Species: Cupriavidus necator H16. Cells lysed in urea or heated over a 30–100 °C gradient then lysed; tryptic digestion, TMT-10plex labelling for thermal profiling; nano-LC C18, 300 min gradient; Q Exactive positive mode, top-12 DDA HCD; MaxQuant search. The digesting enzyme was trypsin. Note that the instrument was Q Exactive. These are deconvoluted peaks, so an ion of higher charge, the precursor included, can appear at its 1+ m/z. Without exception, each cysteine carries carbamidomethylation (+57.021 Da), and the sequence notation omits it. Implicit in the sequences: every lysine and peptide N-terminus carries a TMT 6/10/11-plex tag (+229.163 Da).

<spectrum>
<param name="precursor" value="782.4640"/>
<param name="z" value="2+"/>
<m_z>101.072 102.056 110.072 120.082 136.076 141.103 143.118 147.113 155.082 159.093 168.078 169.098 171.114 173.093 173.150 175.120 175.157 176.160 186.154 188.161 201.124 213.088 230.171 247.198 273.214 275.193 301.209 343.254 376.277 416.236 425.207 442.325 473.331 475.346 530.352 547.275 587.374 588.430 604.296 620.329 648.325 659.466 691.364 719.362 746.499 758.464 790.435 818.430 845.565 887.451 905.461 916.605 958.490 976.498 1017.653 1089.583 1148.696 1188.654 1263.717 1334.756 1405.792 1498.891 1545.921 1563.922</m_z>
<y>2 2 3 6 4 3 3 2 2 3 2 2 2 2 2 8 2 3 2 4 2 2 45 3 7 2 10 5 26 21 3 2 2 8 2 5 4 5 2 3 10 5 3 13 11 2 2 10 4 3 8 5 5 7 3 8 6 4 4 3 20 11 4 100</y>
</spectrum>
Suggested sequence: ADMTAVSALVK (confidence 99%)
Modifications: only the fixed ones | Elemental formula: C63[13C]8H124N14[15N]2O20S | Theoretical neutral mass: 1562.9108 Da | Share of listed intensity explained: 75% | Protein's organism: Cupriavidus necator | Observed mass: 1562.913 Da | Residues whose order the peaks leave open: none
Labelled peaks: 143.118 int. AV-CO; 155.082 int. TA-H2O; 171.114 int. AV; 173.093 int. TA; 230.171 intact tag; 273.214 a1; 301.209 b1; 376.277 y1; 416.236 b2; 475.346 y2; 547.275 b3; 588.430 y3; 620.329 a4; 648.325 b4; 659.466 y4; 691.364 a5; 719.362 b5; 746.499 y5; 790.435 a6; 818.430 b6; 845.565 y6; 887.451 b7-H2O; 905.461 b7; 916.605 y7; 958.490 b8-H2O; 976.498 b8; 1017.653 y8; 1089.583 b9; 1148.696 y9; 1188.654 b10; 1263.717 y10; 1563.922 p